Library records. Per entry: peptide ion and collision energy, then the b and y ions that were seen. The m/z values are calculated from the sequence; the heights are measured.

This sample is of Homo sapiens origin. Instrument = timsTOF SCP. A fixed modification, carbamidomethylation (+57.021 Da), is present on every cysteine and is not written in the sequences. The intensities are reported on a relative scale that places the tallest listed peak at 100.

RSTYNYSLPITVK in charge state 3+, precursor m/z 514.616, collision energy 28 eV
508.251	93	b4
557.366	76	y5
622.294	56	b5
670.450	38	y6
785.358	100	b6
920.545	44	y8

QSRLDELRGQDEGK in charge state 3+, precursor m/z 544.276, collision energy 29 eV
204.134	30	y2
333.177	71	y3
372.199	35	b3
448.204	37	y4
451.738	44	y8^2+
485.283	48	b4
499.773	44	b8^2+
516.259	65	y9^2+
528.283	30	b9^2+
576.262	20	y5
592.313	33	b10^2+
600.310	40	b5
630.315	31	y11^2+
633.284	26	y6
649.826	69	b11^2+
708.365	25	y12^2+
714.347	100	b12^2+
729.353	66	b6
742.858	41	b13^2+
751.882	38	y13^2+
902.469	21	y8

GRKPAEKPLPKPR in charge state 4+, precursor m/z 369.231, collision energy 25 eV
249.163	46	y4^2+
255.661	50	b5^2+
272.172	100	y2
320.182	28	b6^2+
342.225	72	b3
384.230	97	b7^2+
400.267	35	y3
418.279	37	y7^2+
432.756	69	b8^2+
439.278	13	b4
489.298	39	b9^2+
497.319	93	y4
510.315	24	b5
518.319	19	y9^2+
610.404	16	y5
639.357	45	b6
707.456	46	y6
767.452	17	b7
835.551	12	y7
977.589	24	b9

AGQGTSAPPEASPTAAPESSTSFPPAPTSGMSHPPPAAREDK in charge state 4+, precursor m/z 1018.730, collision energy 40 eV
573.263	38	b7
839.404	56	y16^2+
971.976	100	y19^2+
1045.510	42	y20^2+
1054.480	33	b12
1323.618	51	b15
1394.655	55	b16

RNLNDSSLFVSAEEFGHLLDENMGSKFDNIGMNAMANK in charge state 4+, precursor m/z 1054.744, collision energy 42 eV
261.156	91	y2
463.233	56	y4
524.265	46	b9^2+
534.270	51	y5
613.305	47	b5
836.375	51	y8
855.410	49	b15^2+
900.453	14	b8
1047.522	12	b9
1100.495	100	y20^2+
1382.138	46	b25^2+

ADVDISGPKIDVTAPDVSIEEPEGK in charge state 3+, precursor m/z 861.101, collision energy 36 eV
401.167	35	b4
430.230	37	y4
442.230	52	b9^2+
494.253	26	y9^2+
514.251	30	b5
559.272	38	y5
600.293	100	y11^2+
601.283	37	b6
605.819	36	b12^2+
635.812	34	y12^2+
656.343	35	b13^2+
658.304	38	b7
686.336	8	y13^2+
688.315	26	y6
691.862	36	b14^2+
740.388	40	b15^2+
797.902	34	b16^2+
801.399	29	y7
847.436	33	b17^2+
888.431	19	y8
890.952	38	b18^2+
947.494	18	b19^2+
1034.526	30	y20^2+
1102.526	3	y10
1199.579	24	y11
1311.679	28	b13

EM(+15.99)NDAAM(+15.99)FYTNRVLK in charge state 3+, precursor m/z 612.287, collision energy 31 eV
515.366	47	y4
520.798	73	y8^2+
577.192	43	b5
629.409	45	y5
629.834	73	y10^2+
648.229	68	b6
665.353	100	y11^2+
722.866	100	y12^2+
730.457	59	y6
779.888	92	y13^2+
795.265	71	b7
853.405	82	y14^2+
893.520	53	y7

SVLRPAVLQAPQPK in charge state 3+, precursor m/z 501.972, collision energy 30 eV
235.142	77	y4^2+
244.166	64	y2
312.695	53	b6^2+
372.224	38	y3
418.771	65	b8^2+
456.293	36	b4
469.277	72	y4
518.319	52	b10^2+
540.314	57	y5
553.346	24	b5
624.383	40	b6
659.404	55	y12^2+
668.373	11	y6
723.451	100	b7
781.457	38	y7
836.535	33	b8
964.594	4	b9
1035.631	14	b10
1048.615	31	y10